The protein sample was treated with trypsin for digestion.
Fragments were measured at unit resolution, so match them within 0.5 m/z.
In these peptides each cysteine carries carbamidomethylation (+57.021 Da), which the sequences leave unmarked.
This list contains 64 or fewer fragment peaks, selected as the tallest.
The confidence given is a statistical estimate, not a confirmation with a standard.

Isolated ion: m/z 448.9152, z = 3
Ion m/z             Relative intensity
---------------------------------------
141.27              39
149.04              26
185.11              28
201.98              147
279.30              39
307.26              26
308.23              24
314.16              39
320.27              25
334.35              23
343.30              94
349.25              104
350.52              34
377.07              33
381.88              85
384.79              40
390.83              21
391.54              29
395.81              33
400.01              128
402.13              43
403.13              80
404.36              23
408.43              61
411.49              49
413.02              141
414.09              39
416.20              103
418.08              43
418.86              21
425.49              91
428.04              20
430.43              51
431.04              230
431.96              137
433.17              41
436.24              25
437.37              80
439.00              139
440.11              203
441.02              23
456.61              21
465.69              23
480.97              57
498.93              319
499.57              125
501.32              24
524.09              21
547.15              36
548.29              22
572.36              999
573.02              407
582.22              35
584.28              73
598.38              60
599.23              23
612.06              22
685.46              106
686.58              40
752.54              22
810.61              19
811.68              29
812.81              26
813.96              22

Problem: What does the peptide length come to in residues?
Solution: 13 amino acid residues.

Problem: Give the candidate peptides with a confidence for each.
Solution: SNFVVLTGAHATK, probability 0.99

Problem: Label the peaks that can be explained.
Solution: y6 at 584.28; y7 at 685.46; y7++ at 343.30; y8++ at 400.01; y10++ at 498.93; y11++ at 572.36; b2 at 201.98; b3 at 349.25; b2-NH3 at 185.11; y7 M+1 at 686.58

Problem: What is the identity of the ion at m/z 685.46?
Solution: Peak at m/z 685.46, assigned y7: the last 7 residues (TGAHATK), charge 1+.